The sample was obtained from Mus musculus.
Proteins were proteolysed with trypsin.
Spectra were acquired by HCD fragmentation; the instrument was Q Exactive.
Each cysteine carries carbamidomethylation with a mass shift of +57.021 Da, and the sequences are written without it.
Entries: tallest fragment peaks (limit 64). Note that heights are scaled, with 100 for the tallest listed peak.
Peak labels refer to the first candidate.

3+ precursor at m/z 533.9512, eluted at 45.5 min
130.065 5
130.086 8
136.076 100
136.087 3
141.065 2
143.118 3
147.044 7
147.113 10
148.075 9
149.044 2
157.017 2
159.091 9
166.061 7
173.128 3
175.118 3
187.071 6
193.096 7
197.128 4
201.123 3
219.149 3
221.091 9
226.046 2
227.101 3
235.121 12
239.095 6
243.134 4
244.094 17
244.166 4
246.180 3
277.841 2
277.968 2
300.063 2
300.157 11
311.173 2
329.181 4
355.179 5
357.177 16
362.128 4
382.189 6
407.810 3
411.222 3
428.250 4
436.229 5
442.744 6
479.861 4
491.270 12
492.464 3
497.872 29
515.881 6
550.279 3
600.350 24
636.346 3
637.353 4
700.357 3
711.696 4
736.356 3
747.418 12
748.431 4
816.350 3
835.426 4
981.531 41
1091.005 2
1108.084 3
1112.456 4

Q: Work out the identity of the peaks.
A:
136.076: imm. Y
981.531: y8
600.350: y5
244.094: internal-GGE
357.177: internal-GGEL
747.418: y6
235.121: internal-PH
491.270: y8++
300.157: internal-GEL
147.113: y1
221.091: b2
159.091: imm. W
130.086: y1-NH3
193.096: a2
187.071: internal-GE
382.189: internal-PHF
442.744: y7++
355.179: internal-PAW
197.128: internal-VP
243.134: internal-EL
736.356: internal-PHFPAW
246.180: y2
550.279: internal-PHFPA

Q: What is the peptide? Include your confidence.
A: YGGELVPHFPAWVK, secure

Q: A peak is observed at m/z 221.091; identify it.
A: At m/z 221.091: b2, corresponding to the first 2 residues (YG), charge 1+.

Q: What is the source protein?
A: Filamin-B (Flnb, Q80X90), residues 1208 to 1221.